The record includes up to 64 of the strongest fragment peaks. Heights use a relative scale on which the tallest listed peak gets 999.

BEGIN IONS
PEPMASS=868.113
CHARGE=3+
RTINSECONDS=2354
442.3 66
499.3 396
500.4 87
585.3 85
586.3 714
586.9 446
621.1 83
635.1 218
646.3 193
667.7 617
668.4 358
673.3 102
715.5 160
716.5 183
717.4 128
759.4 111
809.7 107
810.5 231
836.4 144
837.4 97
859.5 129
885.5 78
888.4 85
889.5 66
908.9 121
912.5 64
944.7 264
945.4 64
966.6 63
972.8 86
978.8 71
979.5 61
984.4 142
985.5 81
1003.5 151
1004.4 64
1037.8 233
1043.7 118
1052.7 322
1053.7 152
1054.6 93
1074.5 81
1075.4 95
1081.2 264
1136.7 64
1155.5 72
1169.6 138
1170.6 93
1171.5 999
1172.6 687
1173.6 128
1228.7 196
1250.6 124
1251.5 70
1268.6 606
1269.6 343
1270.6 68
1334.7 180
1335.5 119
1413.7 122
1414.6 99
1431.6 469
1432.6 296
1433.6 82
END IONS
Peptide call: AADALSWGLVNAVYPADELM(ox)PAALK
Match probability: 99%
Mods: oxidation on M20 | Formula: C118H184N28O36S | Monoisotopic mass: 2601.3149 Da | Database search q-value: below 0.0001 | Precursor neutral mass: 2601.317 Da
What each peak is: 442.3 (b5), 499.3 (y5), 500.4 (y5 13C), 585.3 (b12^2+), 586.3 (y11^2+), 635.1 (b13^2+), 646.3 (y6), 667.7 (y12^2+), 716.5 (b14^2+), 759.4 (y7), 859.5 (y16^2+), 885.5 (b9), 888.4 (y8), 944.7 (y18^2+), 966.6 (b10-18), 979.5 (b19^2+), 984.4 (b10), 1003.5 (y9), 1004.4 (y9 13C), 1037.8 (y19^2+), 1052.7 (b20^2+), 1074.5 (y10), 1081.2 (y20^2+), 1136.7 (b22^2+), 1169.6 (b12), 1170.6 (b12 13C), 1171.5 (y11), 1172.6 (y11 13C), 1228.7 (b24^2+), 1250.6 (b13-18), 1251.5 (b13-18 13C), 1268.6 (b13), 1269.6 (b13 13C), 1334.7 (y12), 1335.5 (y12 13C), 1431.6 (b14), 1432.6 (b14 13C)

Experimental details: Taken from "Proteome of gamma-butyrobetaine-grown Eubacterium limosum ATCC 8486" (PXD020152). The sample originates from Eubacterium limosum. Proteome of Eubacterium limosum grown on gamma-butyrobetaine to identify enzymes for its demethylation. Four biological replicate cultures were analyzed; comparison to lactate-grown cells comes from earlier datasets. Digestion: trypsin. The peptides were measured on Orbitrap Fusion. Low-resolution MS/MS; allow 0.5 m/z on fragment masses.